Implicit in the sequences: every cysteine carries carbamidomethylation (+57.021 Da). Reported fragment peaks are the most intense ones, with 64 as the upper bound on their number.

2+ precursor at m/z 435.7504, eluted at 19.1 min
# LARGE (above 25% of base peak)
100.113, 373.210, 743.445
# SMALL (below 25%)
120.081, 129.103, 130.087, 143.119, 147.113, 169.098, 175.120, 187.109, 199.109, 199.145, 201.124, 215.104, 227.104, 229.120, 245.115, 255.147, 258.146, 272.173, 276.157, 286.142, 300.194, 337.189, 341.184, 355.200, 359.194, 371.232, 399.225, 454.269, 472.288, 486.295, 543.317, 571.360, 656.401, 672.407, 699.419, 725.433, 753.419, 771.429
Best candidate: VDLGLPEK (99%)
Precursor mass error: +0.5 ppm; Bond coverage: 7 of 7; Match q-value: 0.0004; From protein: Lysine-rich nucleolar protein 1 (KNOP1, Q1ED39); Location: 8-15; Protein's organism: Homo sapiens; Neutral mass: 869.486 Da
Ions assigned:
129.103  y1-H2O
130.087  y1-NH3
147.113  y1
187.109  a2
199.109  internal PE-CO
201.124  internal DL-CO
215.104  b2
227.104  internal PE
229.120  internal DL
258.146  y2-H2O
276.157  y2
286.142  internal DLG
300.194  a3
355.200  y3-H2O
373.210  y3
399.225  internal DLGL
486.295  y4
543.317  y5
656.401  y6
753.419  y7-H2O
771.429  y7

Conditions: Sampled organism(s): Homo sapiens. Conditions of this sample: strain: HepG2; material: cell lysate; extract: biotinylated RNA probe streptavidin pull-down; fraction: gel band 05. Protease used: trypsin. Spectra from Orbitrap Fusion Lumos.